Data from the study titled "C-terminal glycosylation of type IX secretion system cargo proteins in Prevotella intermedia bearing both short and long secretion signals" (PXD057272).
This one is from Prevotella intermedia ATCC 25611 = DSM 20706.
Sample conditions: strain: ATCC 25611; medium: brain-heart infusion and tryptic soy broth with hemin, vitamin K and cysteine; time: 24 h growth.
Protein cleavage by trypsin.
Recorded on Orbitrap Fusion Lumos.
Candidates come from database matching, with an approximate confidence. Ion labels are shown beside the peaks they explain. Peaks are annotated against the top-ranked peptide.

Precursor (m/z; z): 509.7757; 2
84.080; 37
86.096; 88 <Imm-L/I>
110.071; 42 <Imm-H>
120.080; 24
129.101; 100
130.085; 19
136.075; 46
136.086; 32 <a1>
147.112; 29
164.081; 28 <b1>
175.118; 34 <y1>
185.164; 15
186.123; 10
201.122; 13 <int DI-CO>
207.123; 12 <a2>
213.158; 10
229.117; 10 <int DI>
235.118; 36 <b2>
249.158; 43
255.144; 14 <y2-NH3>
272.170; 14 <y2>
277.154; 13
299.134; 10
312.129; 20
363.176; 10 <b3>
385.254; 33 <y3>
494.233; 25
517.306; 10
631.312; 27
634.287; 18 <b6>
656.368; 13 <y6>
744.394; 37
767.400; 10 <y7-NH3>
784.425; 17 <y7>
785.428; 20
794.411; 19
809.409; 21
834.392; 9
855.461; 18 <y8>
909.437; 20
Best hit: (+26.02)-HAQGVDIPR [0.85]
Theoretical neutral mass: 1017.5356 Da
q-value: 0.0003
Observed mass: 1017.537 Da